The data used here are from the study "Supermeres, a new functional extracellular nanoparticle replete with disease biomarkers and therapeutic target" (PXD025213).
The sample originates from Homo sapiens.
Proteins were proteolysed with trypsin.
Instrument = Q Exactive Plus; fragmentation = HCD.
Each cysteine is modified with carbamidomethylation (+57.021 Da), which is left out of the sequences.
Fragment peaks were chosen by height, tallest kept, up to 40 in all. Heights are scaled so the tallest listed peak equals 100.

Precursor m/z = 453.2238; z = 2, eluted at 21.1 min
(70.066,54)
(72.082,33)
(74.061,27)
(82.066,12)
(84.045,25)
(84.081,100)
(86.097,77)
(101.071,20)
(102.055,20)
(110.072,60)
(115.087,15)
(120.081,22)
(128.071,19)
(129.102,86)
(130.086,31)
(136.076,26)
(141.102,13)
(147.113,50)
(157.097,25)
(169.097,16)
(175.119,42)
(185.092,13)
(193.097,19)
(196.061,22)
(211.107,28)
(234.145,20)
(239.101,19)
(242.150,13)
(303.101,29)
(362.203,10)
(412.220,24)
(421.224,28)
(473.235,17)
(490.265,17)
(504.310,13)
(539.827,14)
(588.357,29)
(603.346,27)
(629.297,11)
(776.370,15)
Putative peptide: [Delta:H(2)C(2)]-EM[Oxidation]LQQSK
Chance of being right: 90%
Cleavages seen: 5 of 6
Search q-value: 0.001
Observed mass: 904.433 Da
Order taken from the database: E1-M2
Fragment assignments: 147.113 is y1; 234.145 is y2; 362.203 is y3; 490.265 is y4; 603.346 is y5; 303.101 is b2; 129.102 is y1-H2O; 130.086 is y1-NH3; 473.235 is y4-NH3; 239.101 is b2-CH4SO; 128.071 is a1; 421.224 is precursor-CH4SO^2; 84.045 is imm E-H2O; 84.081 is imm K-NH3; 86.097 is imm L/I; 101.071 is imm Q; 102.055 is imm E